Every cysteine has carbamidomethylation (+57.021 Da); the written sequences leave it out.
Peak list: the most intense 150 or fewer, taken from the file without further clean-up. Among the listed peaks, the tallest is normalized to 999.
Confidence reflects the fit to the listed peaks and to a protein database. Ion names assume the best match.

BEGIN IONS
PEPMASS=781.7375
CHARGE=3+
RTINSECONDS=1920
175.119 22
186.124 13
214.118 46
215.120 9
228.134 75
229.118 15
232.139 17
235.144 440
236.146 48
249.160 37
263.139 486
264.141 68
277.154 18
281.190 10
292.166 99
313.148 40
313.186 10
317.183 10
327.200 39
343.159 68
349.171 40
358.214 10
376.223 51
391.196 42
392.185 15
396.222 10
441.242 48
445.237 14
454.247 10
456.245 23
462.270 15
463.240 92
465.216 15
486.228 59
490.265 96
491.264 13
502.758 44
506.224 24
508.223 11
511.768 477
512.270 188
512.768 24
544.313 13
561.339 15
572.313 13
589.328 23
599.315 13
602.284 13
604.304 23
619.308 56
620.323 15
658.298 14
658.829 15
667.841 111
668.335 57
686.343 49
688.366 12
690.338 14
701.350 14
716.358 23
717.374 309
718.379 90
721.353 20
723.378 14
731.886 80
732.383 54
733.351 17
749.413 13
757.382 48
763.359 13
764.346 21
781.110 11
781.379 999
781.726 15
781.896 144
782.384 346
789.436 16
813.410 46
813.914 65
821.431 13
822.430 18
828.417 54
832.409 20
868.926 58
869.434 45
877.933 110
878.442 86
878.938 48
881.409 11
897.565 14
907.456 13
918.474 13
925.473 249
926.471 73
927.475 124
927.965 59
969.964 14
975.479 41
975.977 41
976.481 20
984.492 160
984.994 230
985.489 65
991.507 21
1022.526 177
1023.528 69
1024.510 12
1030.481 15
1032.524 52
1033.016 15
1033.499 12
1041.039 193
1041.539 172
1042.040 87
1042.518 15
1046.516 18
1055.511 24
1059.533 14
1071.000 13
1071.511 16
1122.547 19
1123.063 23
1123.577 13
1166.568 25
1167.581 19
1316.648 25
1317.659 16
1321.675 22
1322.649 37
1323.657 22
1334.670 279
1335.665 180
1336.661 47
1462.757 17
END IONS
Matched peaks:
349.17,y3
486.23,y4
599.32,y5
686.34,y6
757.38,y7
828.42,y8
925.47,y9
463.24,y9++
1022.53,y10
511.77,y10++
1166.57,y12
619.31,y13++
1334.67,y14
667.84,y14++
1462.76,y15
731.89,y15++
813.41,y16++
877.93,y17++
927.48,y18++
984.49,y19++
1041.04,y20++
1122.55,y21++
263.14,b2
376.22,b3
490.27,b4
589.33,b5
1321.68,b12
907.46,y9-H2O
502.76,y10-H2O++
1316.65,y14-H2O
658.83,y14-H2O++
723.38,y15-NH3++
868.93,y17-H2O++
918.47,y18-H2O++
975.48,y19-H2O++
358.21,b3-H2O
572.31,b5-NH3
701.35,b6-NH3
991.51,b8-H2O
1032.52,b20-H2O++
235.14,a2
462.27,a4
561.34,a5
186.12,int. NV-CO
214.12,int. NV
228.13,int. LN
229.12,int. VE
249.16,int. YL-CO
277.15,int. YL
292.17,int. YK
313.15,int. PAGS
327.20,int. LNV
343.16,int. NVE
391.20,int. YLN
456.25,int. LNVE
506.22,int. NVEY
215.12,int. NV 13C
236.15,a2 13C
264.14,b2 13C
491.26,b4 13C
512.27,y10++ 13C
512.77,y10++ 13C2
732.38,y15++ 13C
813.91,y16++ 13C
869.43,y17-H2O++ 13C
878.44,y17++ 13C
878.94,y17++ 13C2
926.47,y9 13C
975.98,y19-H2O++ 13C
976.48,y19-H2O++ 13C2
984.99,y19++ 13C
985.49,y19++ 13C2
1023.53,y10 13C
1033.02,b20-H2O++ 13C
1041.54,y20++ 13C
1042.04,y20++ 13C2
1167.58,y12 13C
1317.66,y14-H2O 13C
1335.67,y14 13C
1336.66,y14 13C2
Match: VYLNVEYKPAGSPPAASLHSDK (confidence 99%)
PTMs: none; Molecular formula: C106H163N27O33; Matched intensity: 69%; Backbone bonds with an ion: 18 of 21; Protein match: Staphylococcal nuclease domain-containing protein 1 (PSYICH_LOCUS7864, A0A9P0CYG5); Protein positions: 813-834

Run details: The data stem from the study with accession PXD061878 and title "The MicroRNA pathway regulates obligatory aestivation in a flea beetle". The sample analysed here came from Psylliodes chrysocephalus. The sample: material: whole body, adult females (pool of 4). Digestion enzyme: trypsin. The spectra come from Q Exactive, and fragmentation was by HCD.